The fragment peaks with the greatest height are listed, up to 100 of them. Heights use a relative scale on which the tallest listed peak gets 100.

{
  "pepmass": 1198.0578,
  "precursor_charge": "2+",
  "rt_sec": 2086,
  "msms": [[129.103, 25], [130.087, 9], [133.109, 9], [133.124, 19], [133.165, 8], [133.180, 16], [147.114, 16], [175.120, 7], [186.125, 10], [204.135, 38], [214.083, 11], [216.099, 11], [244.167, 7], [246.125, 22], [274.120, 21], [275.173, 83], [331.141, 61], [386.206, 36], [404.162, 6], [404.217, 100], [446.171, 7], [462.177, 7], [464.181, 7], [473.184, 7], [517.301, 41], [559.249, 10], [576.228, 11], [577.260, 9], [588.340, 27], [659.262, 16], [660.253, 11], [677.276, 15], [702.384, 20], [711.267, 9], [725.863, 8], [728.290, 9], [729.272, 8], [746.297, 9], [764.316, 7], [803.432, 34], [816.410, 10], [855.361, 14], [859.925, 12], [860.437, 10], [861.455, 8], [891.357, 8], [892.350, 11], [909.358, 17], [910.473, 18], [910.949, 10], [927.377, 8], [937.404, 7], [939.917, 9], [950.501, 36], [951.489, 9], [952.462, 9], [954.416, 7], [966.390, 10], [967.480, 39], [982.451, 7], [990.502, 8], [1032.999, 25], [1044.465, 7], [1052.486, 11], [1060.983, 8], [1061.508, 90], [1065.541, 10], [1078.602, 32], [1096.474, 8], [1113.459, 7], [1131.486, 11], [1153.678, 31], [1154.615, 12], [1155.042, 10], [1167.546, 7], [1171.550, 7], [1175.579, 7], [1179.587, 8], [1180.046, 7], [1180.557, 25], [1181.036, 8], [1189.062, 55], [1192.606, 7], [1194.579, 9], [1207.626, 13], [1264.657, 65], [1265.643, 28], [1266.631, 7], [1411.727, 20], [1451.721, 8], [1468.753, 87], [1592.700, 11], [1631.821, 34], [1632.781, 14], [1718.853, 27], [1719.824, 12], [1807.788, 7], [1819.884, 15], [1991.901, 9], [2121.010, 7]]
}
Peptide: SWGMNTSYGFGEKFTNAIEAGK, very strong
Modified residues: none
Chemical formula: C107H155N27O34S
Calculated mass: 2394.0950 Da
Matched intensity: 73%
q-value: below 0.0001
Taxon: Methanococcus maripaludis
Annotated peaks: y1-H2O+ 129.103; y1-NH3+ 130.087; y1+ 147.114; y2-H2O+ 186.125; y2+ 204.135; int(NT) 216.099; a2+ 246.125; b2+ 274.120; y3+ 275.173; b3+ 331.141; y4-H2O+ 386.206; int(GMNT) 404.162; y4+ 404.217; b4+ 462.177; y5+ 517.301; b5+ 576.228; y6+ 588.340; b6-H2O+ 659.262; b6-NH3+ 660.253; b6+ 677.276; y7+ 702.384; y14-H2O++ 725.863; b7-H2O+ 746.297; b7+ 764.316; y8+ 803.432; y15++ 816.410; y16++ 859.925; b8-H2O+ 909.358; b8+ 927.377; b17++ 939.917; y9+ 950.501; b9-H2O+ 966.390; y18++ 967.480; y19++ 1032.999; y20-H2O++ 1052.486; b19++ 1060.983; y20++ 1061.508; y10+ 1078.602; b10-H2O+ 1113.459; b10+ 1131.486; precursor-H2O++ 1189.062; y11+ 1207.626; y12+ 1264.657; y13+ 1411.727; y14-NH3+ 1451.721; y14+ 1468.753; b14+ 1592.700; y15+ 1631.821; y16+ 1718.853; b16+ 1807.788; y17+ 1819.884; b18+ 1991.901

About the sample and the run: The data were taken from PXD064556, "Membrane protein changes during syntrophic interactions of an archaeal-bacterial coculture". Organisms in this study: Nitratidesulfovibrio vulgaris str. Hildenborough and Methanococcus maripaludis S2. Proteolysis: trypsin. Mass spectrometer Orbitrap Exploris 480, fragmentation HCD.